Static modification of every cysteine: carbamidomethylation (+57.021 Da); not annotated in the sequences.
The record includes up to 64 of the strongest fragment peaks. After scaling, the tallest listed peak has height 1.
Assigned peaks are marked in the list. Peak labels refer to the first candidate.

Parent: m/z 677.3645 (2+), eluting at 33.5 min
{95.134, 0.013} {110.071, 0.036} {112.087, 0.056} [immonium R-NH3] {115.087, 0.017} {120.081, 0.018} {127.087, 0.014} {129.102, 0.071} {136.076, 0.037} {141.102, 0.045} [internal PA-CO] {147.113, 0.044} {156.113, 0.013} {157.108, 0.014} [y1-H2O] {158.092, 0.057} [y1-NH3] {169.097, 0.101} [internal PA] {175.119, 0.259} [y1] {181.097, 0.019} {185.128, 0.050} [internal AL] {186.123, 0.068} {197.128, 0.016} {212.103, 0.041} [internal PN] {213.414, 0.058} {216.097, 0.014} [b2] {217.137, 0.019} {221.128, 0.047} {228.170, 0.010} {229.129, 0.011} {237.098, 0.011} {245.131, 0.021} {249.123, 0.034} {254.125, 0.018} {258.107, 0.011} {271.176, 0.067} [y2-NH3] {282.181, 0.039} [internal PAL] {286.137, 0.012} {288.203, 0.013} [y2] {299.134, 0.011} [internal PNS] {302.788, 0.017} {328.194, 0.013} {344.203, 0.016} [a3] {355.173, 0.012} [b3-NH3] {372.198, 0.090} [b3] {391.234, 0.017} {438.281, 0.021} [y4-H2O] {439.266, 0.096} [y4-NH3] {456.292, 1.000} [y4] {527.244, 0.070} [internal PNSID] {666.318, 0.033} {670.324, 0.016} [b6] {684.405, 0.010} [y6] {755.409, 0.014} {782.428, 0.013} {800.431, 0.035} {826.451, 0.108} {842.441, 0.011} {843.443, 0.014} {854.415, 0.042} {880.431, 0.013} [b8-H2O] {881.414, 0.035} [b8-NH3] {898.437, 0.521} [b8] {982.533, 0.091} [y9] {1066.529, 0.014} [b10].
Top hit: TNRPNSIDPALR
Confidence in the match: confident, 99%
Modified residues: none; Calculated mass: 1352.7161 Da; Precursor error: -1.2 ppm; Bond coverage: 6 of 11; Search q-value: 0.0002; Organism: Saccharomyces cerevisiae; Termini: one end was not made by the enzyme; Order not fixed by the main ion series: T1-N2, P4-S6, I7-D8, P9-A10

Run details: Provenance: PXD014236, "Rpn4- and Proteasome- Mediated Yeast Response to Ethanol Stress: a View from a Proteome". This sample is of Saccharomyces cerevisiae origin. Baker's yeast strains (wild type, RPN4 deletion, and reduced-proteasome PRE1 promoter mutant) were exposed briefly to ethanol. The proteomes were compared to see how the ubiquitin-proteasome system and Rpn4 shape the ethanol stress response. The sample: medium: YPD. Digestion protease: trypsin. The mass spectrometer was Q Exactive HF.